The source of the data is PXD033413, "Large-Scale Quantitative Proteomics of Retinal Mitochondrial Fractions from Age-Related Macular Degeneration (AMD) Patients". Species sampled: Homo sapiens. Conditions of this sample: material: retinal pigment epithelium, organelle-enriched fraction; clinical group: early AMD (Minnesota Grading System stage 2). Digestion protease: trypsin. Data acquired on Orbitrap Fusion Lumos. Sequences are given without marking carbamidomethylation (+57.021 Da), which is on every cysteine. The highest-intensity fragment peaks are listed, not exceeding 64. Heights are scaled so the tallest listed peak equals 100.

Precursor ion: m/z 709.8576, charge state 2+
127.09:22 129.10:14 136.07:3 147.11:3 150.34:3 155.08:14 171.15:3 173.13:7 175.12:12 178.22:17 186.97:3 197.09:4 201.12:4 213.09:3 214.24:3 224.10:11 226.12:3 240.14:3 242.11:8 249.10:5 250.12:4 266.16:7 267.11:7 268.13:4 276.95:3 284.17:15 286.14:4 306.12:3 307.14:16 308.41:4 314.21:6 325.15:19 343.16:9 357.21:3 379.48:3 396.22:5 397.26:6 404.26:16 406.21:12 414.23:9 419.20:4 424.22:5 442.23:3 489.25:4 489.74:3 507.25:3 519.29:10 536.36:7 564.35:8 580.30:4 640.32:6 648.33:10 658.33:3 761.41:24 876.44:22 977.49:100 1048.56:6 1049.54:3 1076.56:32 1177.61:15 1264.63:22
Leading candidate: GPSTVTDLEDTKR
Chance of being right: 99%
Close rivals: none
Formula: C58H99N17O24 | Precursor mass error: -3.0 ppm | Share of listed intensity explained: 66% | Cleavages seen: 10 of 12 | Protein: AP-2 complex subunit alpha-2 (AP2A2, O94973) | Location: 620-632 | Precursor neutral mass: 1417.701 Da
Fragment annotation:
a2: 127.09
b2: 155.08
TV-CO internal: 173.13
y1: 175.12
TV internal: 201.12
b3-H2O: 224.10
b3: 242.11
PST-H2O internal: 268.13
PST internal: 286.14
b4-H2O: 325.15
b4: 343.16
y3: 404.26
a5: 414.23
b5-H2O: 424.22
b5: 442.23
y8^2: 489.25
y4: 519.29
y10-H2O^2: 580.30
y5: 648.33
y6: 761.41
y7: 876.44
y8: 977.49
y9: 1076.56
y10: 1177.61
y11: 1264.63